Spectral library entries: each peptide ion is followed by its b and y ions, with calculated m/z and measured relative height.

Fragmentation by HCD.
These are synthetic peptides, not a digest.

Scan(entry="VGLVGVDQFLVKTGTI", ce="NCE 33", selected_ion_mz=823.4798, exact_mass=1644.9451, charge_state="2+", mz_array=[132.1019, 157.0972, 233.1496, 270.1812, 290.1711, 369.2496, 391.2187, 426.2711, 519.3137, 525.3395, 618.3821, 640.3665, 688.8928, 731.4662, 768.4250, 878.5346, 915.4935, 1006.5931, 1028.5775, 1121.6201, 1127.6459, 1220.6885, 1255.7408, 1277.7100, 1356.7886, 1376.7784, 1413.8101, 1546.8839], intensity_array=[30, 126, 81, 999, 15, 106, 48, 263, 766, 56, 287, 28, 13, 163, 18, 121, 36, 53, 40, 170, 15, 47, 4, 265, 8, 44, 4, 6], ann=["y1", "b2", "y2", "b3", "y3", "b4", "y4", "b5", "y5", "b6", "y6", "b7", "y13^2", "y7", "b8", "y8", "b9", "y9", "b10", "y10", "b11", "y11", "b12", "y12", "b13", "y13", "b14", "y15"])

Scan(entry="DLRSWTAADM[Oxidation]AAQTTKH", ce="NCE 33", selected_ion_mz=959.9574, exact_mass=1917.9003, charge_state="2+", mz_array=[156.0768, 229.1183, 284.1717, 385.2194, 472.2514, 486.2671, 508.7434, 582.2611, 614.3256, 658.3307, 685.3628, 759.3784, 830.4155, 901.4526, 902.4440, 903.4353, 1016.4796, 1234.5521, 1305.5892], intensity_array=[999, 18, 125, 135, 22, 81, 29, 29, 22, 38, 22, 42, 42, 90, 90, 88, 170, 22, 33], ann=["y1", "b2", "y2", "y3", "b4", "y4", "b9^2", "b10^2", "y5", "b5", "y6", "b6", "b7", "b8", "y16^2", "y8", "b9", "b11", "b12"])

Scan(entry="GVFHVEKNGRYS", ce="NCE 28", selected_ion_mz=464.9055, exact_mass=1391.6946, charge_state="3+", mz_array=[106.0499, 157.0972, 269.1132, 298.6430, 304.1656, 362.6905, 399.2189, 425.2143, 427.2118, 441.2245, 456.2403, 476.7460, 482.2358, 484.7511, 540.2929, 545.2755, 562.8016, 596.2787, 618.8096, 668.3439, 669.3355, 724.3737, 797.4304, 853.4163, 952.4847], intensity_array=[39, 100, 10, 17, 10, 64, 13, 14, 23, 36, 28, 111, 134, 15, 43, 423, 9, 237, 999, 18, 79, 54, 20, 83, 104], ann=["y1", "b2", "y2", "y5^2", "b3", "y6^2", "b7^2", "y3", "y7^2", "b4", "b8^2", "y8^2", "y4", "b9^2", "b5", "y9^2", "b10^2", "y5", "y10^2", "y11^2", "b6", "y6", "b7", "y7", "y8"])

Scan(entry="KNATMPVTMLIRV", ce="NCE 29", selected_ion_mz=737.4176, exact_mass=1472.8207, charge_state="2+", mz_array=[118.0863, 243.1452, 274.1874, 546.2704, 673.3702, 928.5648, 1059.6053, 1160.6530, 1231.6901, 1345.7330], intensity_array=[303, 99, 60, 325, 132, 999, 247, 269, 197, 127], ann=["y1", "b2", "y2", "b5", "y12^2", "y8", "y9", "y10", "y11", "y12"])

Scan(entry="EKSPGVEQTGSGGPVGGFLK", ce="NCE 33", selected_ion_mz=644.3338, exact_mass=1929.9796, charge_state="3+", mz_array=[147.1128, 173.0921, 258.1448, 260.1969, 261.1577, 345.1768, 359.2183, 387.7291, 407.2653, 416.2398, 428.2140, 442.2296, 459.7558, 464.2867, 478.7378, 499.2511, 507.2485, 521.3082, 538.7904, 579.2753, 598.3195, 607.7860, 620.3766, 717.4294, 727.3621, 745.3859, 774.4509, 793.9123, 831.4723, 837.4283, 855.4207, 901.4758, 918.5043, 956.4683, 975.5258, 1013.4898, 1076.5735], intensity_array=[322, 32, 202, 163, 15, 306, 581, 109, 90, 18, 30, 30, 37, 180, 29, 61, 20, 999, 24, 26, 182, 25, 255, 622, 169, 31, 406, 89, 637, 122, 118, 23, 397, 22, 705, 32, 308], ann=["y1", "b3^2", "b2", "y2", "y5^2", "b3", "y7^2", "y8^2", "y3", "y9^2", "b8^2", "b4", "y10^2", "y4", "b9^2", "b5", "b10^2", "y5", "y12^2", "b12^2", "b6", "b13^2", "y6", "y7", "b7", "y16^2", "y8", "y17^2", "y9", "y18^2", "b8", "y19^2", "y10", "b9", "y11", "b10", "y12"])